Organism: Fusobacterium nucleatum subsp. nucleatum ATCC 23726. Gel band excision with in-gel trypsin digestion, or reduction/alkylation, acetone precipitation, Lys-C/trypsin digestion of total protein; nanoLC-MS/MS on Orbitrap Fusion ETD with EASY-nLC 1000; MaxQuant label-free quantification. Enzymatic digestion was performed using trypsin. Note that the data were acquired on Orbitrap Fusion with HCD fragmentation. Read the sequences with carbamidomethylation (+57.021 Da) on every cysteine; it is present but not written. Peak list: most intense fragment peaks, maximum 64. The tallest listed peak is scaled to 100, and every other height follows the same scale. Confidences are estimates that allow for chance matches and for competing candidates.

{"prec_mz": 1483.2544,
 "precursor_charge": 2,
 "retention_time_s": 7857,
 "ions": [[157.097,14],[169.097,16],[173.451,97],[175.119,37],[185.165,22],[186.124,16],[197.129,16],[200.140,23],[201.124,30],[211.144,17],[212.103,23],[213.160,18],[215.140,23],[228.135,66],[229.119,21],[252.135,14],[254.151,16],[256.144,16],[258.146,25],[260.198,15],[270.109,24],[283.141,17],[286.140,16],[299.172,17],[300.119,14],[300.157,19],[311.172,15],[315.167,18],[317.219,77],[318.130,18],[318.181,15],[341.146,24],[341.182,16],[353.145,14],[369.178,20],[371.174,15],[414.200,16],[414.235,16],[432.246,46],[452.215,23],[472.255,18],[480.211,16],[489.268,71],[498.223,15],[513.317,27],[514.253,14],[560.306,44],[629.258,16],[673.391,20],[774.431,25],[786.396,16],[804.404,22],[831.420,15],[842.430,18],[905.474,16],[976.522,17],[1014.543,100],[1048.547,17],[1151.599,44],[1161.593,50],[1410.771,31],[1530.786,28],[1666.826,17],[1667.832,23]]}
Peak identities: none
ID: unidentified
Measured neutral mass: 2964.494 Da